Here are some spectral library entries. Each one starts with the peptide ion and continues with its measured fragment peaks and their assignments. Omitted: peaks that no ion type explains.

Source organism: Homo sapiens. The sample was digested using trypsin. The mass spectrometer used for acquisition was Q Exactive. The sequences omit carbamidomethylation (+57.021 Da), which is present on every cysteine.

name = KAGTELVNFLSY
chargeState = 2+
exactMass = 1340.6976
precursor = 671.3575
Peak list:
120.081 | 1.00 imm. F
136.076 | 0.30 imm. Y
182.082 | 0.76 y1+
251.102 | 0.09 y2-H2O+
269.114 | 0.93 y2+
359.156 | 0.07 internal-AGTE
480.761 | 0.07 b9++
600.339 | 0.14 b6+
699.406 | 0.21 b7+
796.426 | 0.05 b8-NH3+
813.448 | 0.44 b8+
943.489 | 0.07 b9-NH3+
960.516 | 0.41 b9+
1073.607 | 0.13 b10+
Est. probability: 0.99